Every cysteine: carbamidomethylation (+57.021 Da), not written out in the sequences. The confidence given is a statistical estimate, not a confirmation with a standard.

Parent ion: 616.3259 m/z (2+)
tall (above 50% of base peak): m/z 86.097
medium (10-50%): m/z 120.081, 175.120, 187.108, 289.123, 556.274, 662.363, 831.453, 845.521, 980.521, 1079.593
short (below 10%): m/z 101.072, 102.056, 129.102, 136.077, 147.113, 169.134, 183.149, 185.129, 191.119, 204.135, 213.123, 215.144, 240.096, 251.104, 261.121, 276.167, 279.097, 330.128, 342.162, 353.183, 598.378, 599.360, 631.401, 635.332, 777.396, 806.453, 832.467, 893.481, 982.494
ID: [+27.9949]-ALELDPNLYR
How sure: 85%
Alternatives: other [15%]
PTMs: formylation on the N-terminus | Elemental formula: C55H86N14O18 | Theoretical neutral mass: 1230.6245 Da | Precursor mass error: +10.4 ppm | Explained intensity: 39% | Measured neutral mass: 1230.637 Da
Peak assignments: imm. L/I 86.097, imm. E 102.056, imm. Y 136.077, y1 175.120, a2 185.129, b2 213.123, b3 342.162, y5 662.363, y6 777.396

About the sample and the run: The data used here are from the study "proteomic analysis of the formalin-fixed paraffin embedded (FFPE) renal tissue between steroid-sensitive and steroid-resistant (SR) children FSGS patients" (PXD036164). Organism of origin: Homo sapiens. Recorded for this sample: material: kidney biopsy, formalin-fixed paraffin-embedded; clinical group: focal segmental glomerulosclerosis (children). enzyme=trypsin. The mass spectrometer used was Q Exactive HF, with HCD as the fragmentation method.